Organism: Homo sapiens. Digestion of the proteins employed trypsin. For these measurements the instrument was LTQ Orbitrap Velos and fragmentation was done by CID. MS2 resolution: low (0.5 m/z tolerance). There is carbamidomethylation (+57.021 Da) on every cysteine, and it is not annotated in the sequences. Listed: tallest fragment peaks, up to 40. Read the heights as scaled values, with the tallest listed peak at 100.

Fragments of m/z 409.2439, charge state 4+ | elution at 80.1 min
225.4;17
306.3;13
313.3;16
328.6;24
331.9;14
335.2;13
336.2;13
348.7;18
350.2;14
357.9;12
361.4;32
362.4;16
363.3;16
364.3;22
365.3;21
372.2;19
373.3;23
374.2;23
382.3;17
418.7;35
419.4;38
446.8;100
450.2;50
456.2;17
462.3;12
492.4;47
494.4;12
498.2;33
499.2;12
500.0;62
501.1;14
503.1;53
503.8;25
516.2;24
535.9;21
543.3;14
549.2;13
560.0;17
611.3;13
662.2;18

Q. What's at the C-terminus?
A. Arginine, i.e. R.

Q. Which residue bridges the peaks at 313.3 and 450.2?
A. Delta = 136.9; match: histidine (H) (residue mass 137.1).

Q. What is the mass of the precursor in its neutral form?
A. 1632.946 Da, the result of (m/z minus 1.00728) times 4.

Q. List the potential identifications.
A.
1. K(+8.01)LEHLITELVHQR(+10.01), probability 0.99

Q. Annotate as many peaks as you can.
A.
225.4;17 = none
306.3;13 = none
313.3;16 = y2
328.6;24 = none
331.9;14 = none
335.2;13 = none
336.2;13 = none
348.7;18 = none
350.2;14 = none
357.9;12 = none
361.4;32 = none
362.4;16 = none
363.3;16 = none
364.3;22 = none
365.3;21 = none
372.2;19 = none
373.3;23 = none
374.2;23 = none
382.3;17 = none
418.7;35 = none
419.4;38 = y10+++
446.8;100 = y7++
450.2;50 = y3
456.2;17 = none
462.3;12 = none
492.4;47 = none
494.4;12 = none
498.2;33 = b4-H2O
499.2;12 = b4-H2O 13C
500.0;62 = y12+++
501.1;14 = none
503.1;53 = y8++
503.8;25 = none
516.2;24 = b4
535.9;21 = none
543.3;14 = b9++
549.2;13 = y4
560.0;17 = y9++
611.3;13 = b5-H2O
662.2;18 = y5

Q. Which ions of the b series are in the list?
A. b4 and b9.